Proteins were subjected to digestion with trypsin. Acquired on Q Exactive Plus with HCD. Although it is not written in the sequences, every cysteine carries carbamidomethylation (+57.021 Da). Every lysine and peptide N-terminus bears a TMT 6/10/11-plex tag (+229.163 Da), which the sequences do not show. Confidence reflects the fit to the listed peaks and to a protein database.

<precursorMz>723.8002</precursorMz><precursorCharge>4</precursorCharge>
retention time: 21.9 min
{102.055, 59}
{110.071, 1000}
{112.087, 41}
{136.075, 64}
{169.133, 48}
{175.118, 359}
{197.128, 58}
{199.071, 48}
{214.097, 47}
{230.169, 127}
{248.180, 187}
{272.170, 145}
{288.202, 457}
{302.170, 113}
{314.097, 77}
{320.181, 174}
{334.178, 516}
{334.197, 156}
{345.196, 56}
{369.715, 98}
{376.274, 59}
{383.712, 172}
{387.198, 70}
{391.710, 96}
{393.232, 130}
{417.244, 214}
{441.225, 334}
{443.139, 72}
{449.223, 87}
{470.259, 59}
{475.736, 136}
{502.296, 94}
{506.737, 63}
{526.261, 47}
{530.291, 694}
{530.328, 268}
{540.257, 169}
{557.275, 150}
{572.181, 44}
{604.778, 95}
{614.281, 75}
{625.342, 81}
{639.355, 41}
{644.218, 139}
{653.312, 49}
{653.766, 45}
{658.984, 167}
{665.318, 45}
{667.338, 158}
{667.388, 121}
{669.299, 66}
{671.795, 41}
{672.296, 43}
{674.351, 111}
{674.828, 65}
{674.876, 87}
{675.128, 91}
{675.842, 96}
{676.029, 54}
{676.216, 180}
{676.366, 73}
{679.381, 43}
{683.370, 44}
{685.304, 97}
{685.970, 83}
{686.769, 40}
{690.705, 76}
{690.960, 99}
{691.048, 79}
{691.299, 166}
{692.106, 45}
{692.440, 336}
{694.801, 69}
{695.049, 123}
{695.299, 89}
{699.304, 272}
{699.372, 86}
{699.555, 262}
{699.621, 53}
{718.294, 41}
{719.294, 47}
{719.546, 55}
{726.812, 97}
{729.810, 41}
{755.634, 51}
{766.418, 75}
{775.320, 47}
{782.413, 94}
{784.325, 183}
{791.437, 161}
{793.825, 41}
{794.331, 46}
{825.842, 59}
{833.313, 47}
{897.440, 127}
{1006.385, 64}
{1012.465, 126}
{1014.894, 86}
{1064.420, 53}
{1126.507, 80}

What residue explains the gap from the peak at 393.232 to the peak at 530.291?
That is a gap of 137.059, so it matches histidine (H) (residue mass 137.059).

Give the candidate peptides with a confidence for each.
YHHVDS[Phospho]EEEDDTNDDDHLEIR - 99%

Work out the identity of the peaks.
imm E 102.055, imm H 110.071, imm R-NH3 112.087, imm Y 136.075, y1+ 175.118, cleaved tag 230.169, y2+ 288.202, b3++ 334.178, y5++ 334.197, b4++ 383.712, y6++ 391.710, b1+ 393.232, y3+ 417.244, b5++ 441.225, y7++ 449.223, b6-H3PO4++ 475.736, a2+ 502.296, y8++ 506.737, b2+ 530.291, y4+ 530.328, b7-H3PO4++ 540.257, b8-H3PO4++ 604.778, y10++ 614.281, a3+ 639.355, b8++ 653.766, y5+ 667.388, b9-H3PO4++ 669.299, y11++ 671.795, y11++ isotope 672.296, prec-H3PO4++++ 699.304, prec-H3PO4++++ isotope 699.555, b9++ 718.294, prec-H2O++++ 719.294, prec-NH3++++ 719.546, b10-H3PO4++ 726.812, b4+ 766.418, y6+ 782.413, b11-H3PO4++ 784.325, y13++ 793.825, y13++ isotope 794.331, b11++ 833.313, y7+ 897.440, y8+ 1012.465, y17-H3PO4++ 1014.894, b16-H3PO4++ 1064.420, y9+ 1126.507

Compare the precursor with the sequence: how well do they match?
We calculate m/z 723.8003, so the error is -0.2 ppm.

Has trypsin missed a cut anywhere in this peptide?
Count: 0.

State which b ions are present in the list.
b1, b2, b3, b4, b5, b8, b9 and b11.